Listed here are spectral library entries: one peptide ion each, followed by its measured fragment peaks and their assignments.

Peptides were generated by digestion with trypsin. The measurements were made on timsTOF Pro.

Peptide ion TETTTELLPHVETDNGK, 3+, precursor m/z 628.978
[1654.825,100.00] [y15]
[996.475,84.52] [y9]
[498.736,42.72] [y9++]
[1452.726,36.89] [y13]
[555.279,30.25] [y10++]
[777.394,28.32] [y14++]
[622.968,24.94] [p-H2O+++]
[450.214,22.73] [y8++]
[635.327,21.04]
[600.645,18.96]
[623.339,17.02]
[730.878,16.37]
[762.356,15.71] [y7]
[908.491,15.59]
[498.252,15.20]
[730.920,15.20]
[774.011,15.20]
[541.266,14.28]
[718.856,13.77]
[576.312,13.64]
[649.931,13.50]
[617.310,13.12]
[663.298,13.12] [y6]
[608.957,12.60]
[899.414,12.21] [y8]
[599.604,12.08]
[489.735,11.82] [y9-H2O++]
[639.273,11.82]
[1452.719,11.82] [b13]
[535.272,11.04]
[870.914,11.04]
[596.957,10.91]
[659.337,10.91]
[532.671,10.52]
[526.109,10.13]
[1109.550,10.13] [y10]
[676.842,10.00]
[511.270,9.87]
[670.330,9.87]
[720.851,9.87]
[797.406,9.87]
[616.970,9.48]
[533.225,9.35]
[758.362,9.35] [b7-H2O]
[293.197,9.22]
[540.948,9.22]
[589.941,9.09]
[546.275,8.83] [y10-H2O++]
[589.624,8.83]
[676.859,8.83]
[727.244,8.70]
[973.409,8.44]
[606.197,8.18]
[514.247,8.05]
[571.238,8.05]
[874.426,7.92]
[430.295,7.79]
[446.226,7.79]
[600.277,7.66]
[597.249,7.53]
[740.846,7.53]
[268.126,7.40]
[1222.642,7.40] [b11]
[541.193,7.28]
ID confidence: 99%

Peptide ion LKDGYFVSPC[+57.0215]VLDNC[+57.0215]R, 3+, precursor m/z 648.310
[677.301,100.00] [y5]
[776.371,81.45] [y6]
[564.217,50.24] [y4]
[724.362,35.89] [b6]
[449.194,27.56] [y3]
[1034.453,27.47] [y8 M+1]
[1033.456,26.81] [y8]
[517.232,26.56] [y8++]
[936.396,26.56] [y7]
[611.283,20.63]
[910.459,20.46] [b8]
[823.435,19.06] [b7]
[679.311,10.72]
[936.427,10.15]
[258.091,9.90] [PC[+57.0215] internal]
[569.619,9.82]
[796.438,9.82] [a7 M+1]
[795.438,9.49] [a7]
[603.350,9.33]
[939.401,8.99]
[451.182,8.83]
[811.395,8.75]
[595.209,8.00]
[375.708,7.67]
[357.154,7.34]
[676.365,7.01]
[1120.481,6.85] [y9]
[631.803,6.76]
[680.343,6.68]
[711.352,6.52]
[318.119,6.43] [y2-NH3]
[718.371,6.43]
[292.157,6.35]
[484.185,6.35]
[432.170,6.27] [y3-NH3]
[483.189,6.19] [DGYF internal]
[690.888,5.94]
[381.173,5.86]
[639.275,5.61]
[743.897,5.61]
[471.224,5.53]
[481.068,5.36]
[937.487,5.36]
[699.315,5.20] [PC[+57.0215]VLDN internal]
[622.330,5.11]
[751.377,5.11]
[325.066,4.95]
[512.151,4.95]
[678.335,4.95]
[582.231,4.87]
[775.386,4.87]
[493.234,4.79]
[1078.574,4.70]
[500.210,4.62]
[638.309,4.62]
[646.316,4.62]
[739.343,4.62] [b13-NH3++]
[797.382,4.62]
[1167.570,4.62] [b10]
[799.332,4.54]
[563.245,4.46]
[575.163,4.46]
[656.815,4.46]
[323.132,4.37]
ID confidence: 99%